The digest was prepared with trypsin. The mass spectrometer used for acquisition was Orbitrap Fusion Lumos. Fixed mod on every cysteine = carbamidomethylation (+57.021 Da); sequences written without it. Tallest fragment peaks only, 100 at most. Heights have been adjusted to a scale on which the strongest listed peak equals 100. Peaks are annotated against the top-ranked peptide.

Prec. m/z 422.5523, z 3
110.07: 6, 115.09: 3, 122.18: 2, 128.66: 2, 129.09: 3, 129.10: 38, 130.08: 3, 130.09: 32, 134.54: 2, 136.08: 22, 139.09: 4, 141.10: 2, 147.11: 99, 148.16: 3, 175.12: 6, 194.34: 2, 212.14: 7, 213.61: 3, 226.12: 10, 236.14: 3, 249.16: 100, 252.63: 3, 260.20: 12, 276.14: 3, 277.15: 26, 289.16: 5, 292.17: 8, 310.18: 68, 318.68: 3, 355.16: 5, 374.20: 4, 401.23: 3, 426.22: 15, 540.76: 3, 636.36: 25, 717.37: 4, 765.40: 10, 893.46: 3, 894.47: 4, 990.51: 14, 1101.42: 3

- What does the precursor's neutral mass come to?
  That works out to 1264.635 Da: (m/z − 1.00728) × 3.

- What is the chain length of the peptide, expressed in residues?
  Peptide length = 10 residues.

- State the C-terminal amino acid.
  R (arginine).

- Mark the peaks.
  y1 175.12
y2 289.16
y3 426.22
y3(2+) 213.61
y5 636.36
y5(2+) 318.68
y6 765.40
y7 893.46
y8 990.51
b2 276.14
y5-NH3(2+) 310.18
y6-H2O(2+) 374.20
b2-CH4SO 212.14
int. PQE 355.16
H immonium 110.07
y7 isotope 894.47

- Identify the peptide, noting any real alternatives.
    M[+15.9949]KPQEPIHNR (confidence 0.99)

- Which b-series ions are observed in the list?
  b2.